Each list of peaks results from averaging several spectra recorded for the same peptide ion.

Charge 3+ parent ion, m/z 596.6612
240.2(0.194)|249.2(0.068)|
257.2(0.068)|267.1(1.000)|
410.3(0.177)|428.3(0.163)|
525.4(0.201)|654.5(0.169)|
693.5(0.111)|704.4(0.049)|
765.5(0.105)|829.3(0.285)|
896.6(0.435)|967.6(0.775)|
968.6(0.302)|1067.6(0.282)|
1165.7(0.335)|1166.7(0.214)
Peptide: FFAASVVVALEELHQK
Confidence: 0.90
Modified residues: none
Calculated mass: 1786.9618 Da
Matched intensity: 74%
Bonds covered: 5 of 15
Residues whose order the peaks leave open: F1-V6, L10-E11, L13-K16
Explained peaks: y2-H2O (257.2), a2 (267.1), y4 (525.4), y5 (654.5), b7-H2O (704.4), y6-H2O (765.5), y7 (896.6), y8 (967.6), y8 isotope (968.6), y10 (1165.7), y10 isotope (1166.7)

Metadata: Origin (species): Zea mays. Which fragmentation method? HCD. The fragment scans are low resolution (about ±0.5 m/z).